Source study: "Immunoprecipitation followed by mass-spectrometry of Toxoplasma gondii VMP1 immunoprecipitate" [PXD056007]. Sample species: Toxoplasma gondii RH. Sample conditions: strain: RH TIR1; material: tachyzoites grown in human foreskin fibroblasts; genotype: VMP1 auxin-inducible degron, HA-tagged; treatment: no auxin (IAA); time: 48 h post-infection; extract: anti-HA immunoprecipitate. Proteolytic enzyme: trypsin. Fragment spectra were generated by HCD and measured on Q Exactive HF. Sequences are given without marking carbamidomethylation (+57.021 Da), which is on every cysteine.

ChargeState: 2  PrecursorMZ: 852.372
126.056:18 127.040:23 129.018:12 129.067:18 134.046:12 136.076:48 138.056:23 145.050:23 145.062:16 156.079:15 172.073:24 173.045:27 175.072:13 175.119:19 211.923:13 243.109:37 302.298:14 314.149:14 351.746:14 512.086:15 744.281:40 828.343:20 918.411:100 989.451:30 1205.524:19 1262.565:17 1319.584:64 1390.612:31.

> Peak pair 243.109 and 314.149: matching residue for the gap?
Delta = 71.040; match: alanine (A) (residue mass 71.037).

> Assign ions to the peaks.
y1 175.119
y8 918.411
y9 989.451
y11 1205.524
y12 1262.565
y13 1319.584
y14 1390.612
b2 172.073
b3 243.109
b4 314.149
int. AG 129.067

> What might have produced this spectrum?
- GNAAAGGDTAPCAETQGR (0.99)

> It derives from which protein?
Uncharacterized protein (TGRH88_074740, A0A7J6K3X5), residues 899 to 916.